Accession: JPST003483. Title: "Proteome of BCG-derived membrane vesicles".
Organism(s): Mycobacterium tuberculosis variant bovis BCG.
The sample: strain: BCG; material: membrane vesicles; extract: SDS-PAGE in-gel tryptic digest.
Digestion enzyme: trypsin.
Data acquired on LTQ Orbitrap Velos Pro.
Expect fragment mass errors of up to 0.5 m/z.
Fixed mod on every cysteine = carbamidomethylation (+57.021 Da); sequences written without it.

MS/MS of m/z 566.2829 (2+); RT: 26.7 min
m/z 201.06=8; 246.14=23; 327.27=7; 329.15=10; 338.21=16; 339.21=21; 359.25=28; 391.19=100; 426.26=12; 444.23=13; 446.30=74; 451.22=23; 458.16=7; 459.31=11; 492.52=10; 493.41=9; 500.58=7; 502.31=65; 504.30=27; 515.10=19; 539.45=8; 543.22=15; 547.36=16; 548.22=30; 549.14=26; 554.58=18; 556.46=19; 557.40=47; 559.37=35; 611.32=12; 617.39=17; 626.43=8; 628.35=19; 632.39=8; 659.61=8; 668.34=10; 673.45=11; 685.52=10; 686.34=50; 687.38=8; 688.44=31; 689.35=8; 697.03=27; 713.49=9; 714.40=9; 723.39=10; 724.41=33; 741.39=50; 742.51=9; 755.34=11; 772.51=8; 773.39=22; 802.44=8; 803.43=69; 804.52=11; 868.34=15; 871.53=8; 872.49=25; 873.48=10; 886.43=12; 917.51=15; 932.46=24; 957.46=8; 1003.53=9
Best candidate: GAAEDELSIAR
How sure: 0.99
Also possible: none
PTMs: none
Formula: C46H78N14O19
Monoisotopic mass: 1130.5568 Da
Matched intensity: 46%
Backbone bonds with an ion: 9 of 10
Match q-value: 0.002
Peptide ends: one end was not made by the enzyme
Order taken from the database: G1-A2
Identified fragments:
  246.14 y2
  359.25 y3
  446.30 y4
  559.37 y5
  688.44 y6
  803.43 y7
  932.46 y8
  1003.53 y9
  502.31 y9^2+
  329.15 b4
  444.23 b5
  686.34 b7
  773.39 b8
  886.43 b9
  957.46 b10
  426.26 b5-18
  668.34 b7-18
  755.34 b8-18
  868.34 b9-18
  557.40 parent-18^2+
  687.38 b7 isotope
  689.35 y6 isotope
  804.52 y7 isotope